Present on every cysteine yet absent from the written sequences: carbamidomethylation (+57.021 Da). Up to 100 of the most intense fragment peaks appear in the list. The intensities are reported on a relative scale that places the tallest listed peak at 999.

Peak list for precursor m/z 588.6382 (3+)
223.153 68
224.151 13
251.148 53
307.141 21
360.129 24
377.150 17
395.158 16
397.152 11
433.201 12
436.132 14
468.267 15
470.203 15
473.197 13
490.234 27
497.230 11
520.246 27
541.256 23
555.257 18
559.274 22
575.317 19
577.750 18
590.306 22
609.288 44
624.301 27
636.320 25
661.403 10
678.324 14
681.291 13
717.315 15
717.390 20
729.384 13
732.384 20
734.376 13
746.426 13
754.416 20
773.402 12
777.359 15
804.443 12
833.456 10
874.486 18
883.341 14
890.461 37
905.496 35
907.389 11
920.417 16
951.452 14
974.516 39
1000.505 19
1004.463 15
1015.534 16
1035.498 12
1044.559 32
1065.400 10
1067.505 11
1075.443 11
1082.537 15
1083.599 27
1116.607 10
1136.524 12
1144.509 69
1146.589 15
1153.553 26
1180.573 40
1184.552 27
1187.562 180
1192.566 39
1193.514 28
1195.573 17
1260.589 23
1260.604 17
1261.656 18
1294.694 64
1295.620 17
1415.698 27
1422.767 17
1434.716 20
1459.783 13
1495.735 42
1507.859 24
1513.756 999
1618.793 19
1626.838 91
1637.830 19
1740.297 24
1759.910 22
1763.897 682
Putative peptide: HIPRPPQLGSPNYCK 0.90
Molecular formula: C78H122N24O21S
Intensity explained: 57%
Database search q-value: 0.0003
Source protein: Voltage-gated potassium channel KCNC1 (Kcnc1, P15388)
Species: Mus musculus
Precursor neutral mass: 1762.893 Da
Interpreted peaks: a2 = 223.15; b2 = 251.15; y2 = 307.14; y3 = 470.20; y5 = 681.29; b13++ = 729.38; y8-H2O = 920.42; b10 = 1083.60; y11 = 1260.60; b12 = 1294.69; y13-H2O = 1495.74; y13 = 1513.76; y14 = 1626.84; p = 1763.90

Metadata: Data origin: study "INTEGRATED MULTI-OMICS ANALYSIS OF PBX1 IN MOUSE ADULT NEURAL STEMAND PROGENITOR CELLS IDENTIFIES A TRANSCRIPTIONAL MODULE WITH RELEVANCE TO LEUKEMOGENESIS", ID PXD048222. The analysed material came from Mus musculus. Proteins were digested with trypsin. Data acquired on timsTOF Pro 2. The software merged each recognised isotope cluster into one peak at charge 1.